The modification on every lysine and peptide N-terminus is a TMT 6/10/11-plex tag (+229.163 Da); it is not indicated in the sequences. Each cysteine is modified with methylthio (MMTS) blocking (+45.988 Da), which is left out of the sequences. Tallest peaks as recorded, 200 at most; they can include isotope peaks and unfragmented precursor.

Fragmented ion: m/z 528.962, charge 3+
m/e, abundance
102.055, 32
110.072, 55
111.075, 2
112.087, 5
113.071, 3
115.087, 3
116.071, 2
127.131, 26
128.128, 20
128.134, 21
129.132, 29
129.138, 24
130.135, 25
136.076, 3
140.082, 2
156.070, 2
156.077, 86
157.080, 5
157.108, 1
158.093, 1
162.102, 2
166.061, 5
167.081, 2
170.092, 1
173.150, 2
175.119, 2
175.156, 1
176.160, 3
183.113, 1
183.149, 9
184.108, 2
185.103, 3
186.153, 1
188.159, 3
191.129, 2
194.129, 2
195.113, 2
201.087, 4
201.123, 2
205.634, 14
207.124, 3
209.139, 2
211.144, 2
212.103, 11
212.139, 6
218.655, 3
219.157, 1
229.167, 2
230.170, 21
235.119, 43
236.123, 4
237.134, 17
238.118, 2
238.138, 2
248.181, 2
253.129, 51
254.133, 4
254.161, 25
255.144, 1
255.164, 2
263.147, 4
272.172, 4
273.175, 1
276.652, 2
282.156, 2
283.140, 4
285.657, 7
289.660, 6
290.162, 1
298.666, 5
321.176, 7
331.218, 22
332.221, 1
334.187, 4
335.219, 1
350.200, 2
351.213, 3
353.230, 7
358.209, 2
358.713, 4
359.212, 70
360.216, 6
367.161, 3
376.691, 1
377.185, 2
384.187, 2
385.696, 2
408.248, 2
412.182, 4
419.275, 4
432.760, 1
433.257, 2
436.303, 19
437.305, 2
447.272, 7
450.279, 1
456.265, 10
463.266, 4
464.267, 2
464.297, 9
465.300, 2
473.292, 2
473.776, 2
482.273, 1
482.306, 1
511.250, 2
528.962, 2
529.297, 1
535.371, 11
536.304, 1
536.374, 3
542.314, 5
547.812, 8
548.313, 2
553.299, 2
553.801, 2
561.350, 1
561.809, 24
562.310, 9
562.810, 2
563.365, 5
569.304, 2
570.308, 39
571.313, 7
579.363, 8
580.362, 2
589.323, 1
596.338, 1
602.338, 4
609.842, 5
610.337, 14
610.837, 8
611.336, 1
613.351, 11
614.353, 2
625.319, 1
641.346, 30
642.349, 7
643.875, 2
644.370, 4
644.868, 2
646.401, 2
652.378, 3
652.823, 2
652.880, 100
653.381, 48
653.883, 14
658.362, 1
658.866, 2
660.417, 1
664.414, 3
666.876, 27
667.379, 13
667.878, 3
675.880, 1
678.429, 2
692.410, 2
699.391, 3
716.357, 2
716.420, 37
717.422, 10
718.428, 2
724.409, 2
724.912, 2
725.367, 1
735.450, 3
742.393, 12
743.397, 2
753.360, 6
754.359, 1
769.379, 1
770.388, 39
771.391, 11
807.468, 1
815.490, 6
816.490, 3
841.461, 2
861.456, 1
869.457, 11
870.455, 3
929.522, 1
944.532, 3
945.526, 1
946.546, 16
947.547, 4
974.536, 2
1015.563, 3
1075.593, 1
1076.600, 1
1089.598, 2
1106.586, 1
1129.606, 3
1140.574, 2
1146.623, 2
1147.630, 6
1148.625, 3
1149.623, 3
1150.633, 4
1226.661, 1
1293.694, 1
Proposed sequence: EPNAEVPRPIPH (confident)
Modifications: only the fixed ones
Molecular formula: C68[13C]4H114N19[15N]O20
Monoisotopic mass: 1583.8623 Da
Cleavages seen: 10 of 11
Specificity: one end was not made by the enzyme
Stretches of unproven order: P7-R8
Interpreted peaks: y1 (156.077) | y2 (253.129) | y4 (463.266) | y6 (716.420) | y6^2+ (358.713) | y7 (815.490) | y7^2+ (408.248) | y8 (944.532) | y9 (1015.563) | y10 (1129.606) | y11 (1226.661) | b1 (359.212) | b2 (456.265) | b3 (570.308) | b4 (641.346) | b5 (770.388) | b6 (869.457) | b8^2+ (561.809) | b9^2+ (610.337) | b10^2+ (666.876) | y2-H2O (235.119) | y5-NH3 (602.338) | y6-NH3 (699.391) | y6-NH3^2+ (350.200) | b5-NH3 (753.360) | b8-NH3^2+ (553.299) | b10-NH3^2+ (658.362) | a1 (331.218) | a3 (542.314) | a4 (613.351) | a5 (742.393) | a6 (841.461) | p^3+ (528.962) | internal PI-CO (183.149) | internal PN-CO (184.108) | internal AE (201.087) | internal PI (211.144) | internal PN (212.103) | internal PR (254.161) | internal PNA (283.140) | internal PRP (351.213) | internal VPR (353.230) | internal PNAE (412.182) | internal VPRP (450.279) | internal PRPI (464.297) | internal EVPR (482.273) | internal PNAEV (511.250) | internal PRPIP (561.350) | E immonium (102.055) | H immonium (110.072) | R-NH3 immonium (112.087) | cleaved tag (230.170) | tag reporter (127.131) | tag reporter (128.128) | tag reporter (128.134) | tag reporter (129.132) | tag reporter (129.138) | tag reporter (130.135) | H immonium M+1 (111.075) | y1 M+1 (157.080) | y2-H2O M+1 (236.123) | y2 M+1 (254.133) | internal PR M+1 (255.164) | a1 M+1 (332.221) | b1 M+1 (360.216) | y4 M+1 (464.267) | internal PRPI M+1 (465.300) | p^3+ M+1 (529.297) | b8-NH3^2+ M+1 (553.801) | b8^2+ M+1 (562.310) | b8^2+ M+2 (562.810) | b3 M+1 (571.313) | b9^2+ M+1 (610.837) | b9^2+ M+2 (611.336) | a4 M+1 (614.353) | b4 M+1 (642.349) | b10-NH3^2+ M+1 (658.866) | b10^2+ M+1 (667.379) | b10^2+ M+2 (667.878) | y6 M+1 (717.422) | y6 M+2 (718.428) | a5 M+1 (743.397) | b5-NH3 M+1 (754.359) | b5 M+1 (771.391) | y7 M+1 (816.490) | b6 M+1 (870.455)

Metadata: The analysed material came from Oryctolagus cuniculus. Conditions of this sample: strain: New Zealand White; material: left ventricular myocardium; tmt channels: daunorubicin-treated and saline control, 3 animals each. The proteins underwent trypsin digestion. Peptides were fragmented with HCD and the spectra were recorded on Q Exactive.